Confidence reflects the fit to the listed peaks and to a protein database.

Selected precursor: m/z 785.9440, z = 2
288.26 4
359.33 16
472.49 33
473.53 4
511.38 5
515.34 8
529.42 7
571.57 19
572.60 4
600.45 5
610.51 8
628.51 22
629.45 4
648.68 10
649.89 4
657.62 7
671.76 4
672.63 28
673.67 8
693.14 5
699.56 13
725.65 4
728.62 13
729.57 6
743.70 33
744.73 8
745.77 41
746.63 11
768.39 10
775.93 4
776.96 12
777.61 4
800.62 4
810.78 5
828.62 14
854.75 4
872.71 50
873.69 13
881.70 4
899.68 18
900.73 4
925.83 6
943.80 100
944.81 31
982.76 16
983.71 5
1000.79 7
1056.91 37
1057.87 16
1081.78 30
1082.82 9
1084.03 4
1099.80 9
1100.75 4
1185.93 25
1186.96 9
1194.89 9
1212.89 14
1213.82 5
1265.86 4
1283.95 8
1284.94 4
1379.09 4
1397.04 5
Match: VSAQEIAEATVLALR
P(correct): 0.99
Other possibilities: none close
PTMs: none; Chemical formula: C68H119N19O23; Calculated mass: 1569.8726 Da; Share of listed intensity explained: 86%; Protein: Fructose-bisphosphate aldolase (SELMODRAFT_267384, D8RHM0); Location: 238-252; Taxon: Selaginella moellendorffii; Precursor neutral mass: 1569.873 Da
Ions assigned: 943.80 y9+, 872.71 y8+, 1056.91 y10+, 472.49 y4+, 743.70 y7+, 944.81 y9+ M+1, 1081.78 b11-H2O+, 672.63 y6+, 1185.93 y11+, 628.51 b6+, 571.57 y5+, 899.68 b9+, 359.33 y3+, 1057.87 y10+ M+1, 982.76 b10-H2O+, 1212.89 b12+, 828.62 b8+, 699.56 b7+, 873.69 y8+ M+1, 776.96 prec-H2O++, 648.68 y12-H2O++, 1082.82 b11-H2O+ M+1, 1194.89 b12-H2O+, 1099.80 b11+, 1186.96 y11+ M+1, 515.34 b5+, 744.73 y7+ M+1, 673.67 y6+ M+1, 1283.95 b13+, 610.51 b6-H2O+, 1000.79 b10+, 657.62 y12++, 925.83 y9-H2O+, 1213.82 b12+ M+1, 600.45 a6+, 693.14 y13++, 1397.04 b14+, 572.60 y5+ M+1, 288.26 y2+, 629.45 b6+ M+1, 1100.75 b11+ M+1, 900.73 b9+ M+1, 1265.86 b13-H2O+, 1379.09 b14-H2O+, 473.53 y4+ M+1, 854.75 y8-H2O+, 881.70 b9-H2O+, 800.62 a8+, 725.65 y7-H2O+, 1284.94 b13+ M+1

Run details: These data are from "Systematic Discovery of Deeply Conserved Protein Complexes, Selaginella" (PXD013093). Sample: Selaginella moellendorffii. Recorded for this sample: run type: fraction series; material: green tissue; extract: native protein extract, size exclusion chromatography; fraction: SEC fraction 04. Digestion: trypsin. Acquisition instrument: Orbitrap Fusion Lumos. MS2 resolution: low (0.5 m/z tolerance).